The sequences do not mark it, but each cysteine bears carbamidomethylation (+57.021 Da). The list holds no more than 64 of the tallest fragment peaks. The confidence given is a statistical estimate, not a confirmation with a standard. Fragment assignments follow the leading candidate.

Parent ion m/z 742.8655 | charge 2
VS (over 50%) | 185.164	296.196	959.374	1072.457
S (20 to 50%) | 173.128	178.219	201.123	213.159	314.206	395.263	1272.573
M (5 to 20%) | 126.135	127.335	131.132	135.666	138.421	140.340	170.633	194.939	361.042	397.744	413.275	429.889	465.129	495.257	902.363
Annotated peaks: a2 (185.164), y2-NH3 (201.123), b2 (213.159), b3-H2O (296.196), b3 (314.206), b4-H2O (395.263), b4 (413.275), int. GEM[Dioxidation]D (465.129), y4 (495.257), y8 (959.374), y9 (1072.457), y11 (1272.573)
Candidate peptides:
#1 VITVIGEM[Dioxidation]DYNAK	85%
Modified residues: dioxidation on M8
Chemical formula: C64H105N15O23S
Precursor error: -4.3 ppm
Share of listed intensity explained: 74%
Bond coverage: 5 of 12
Protein: GldB (gldB, A5FJ02)
Residues: 120-132
Precursor neutral mass: 1483.716 Da

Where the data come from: Origin (species): Flavobacterium johnsoniae UW101. The sample: strain: UW101; extract: SDS-PAGE gel bands, trypsin digest. The digesting enzyme was trypsin. MS/MS acquired on Orbitrap Fusion Lumos.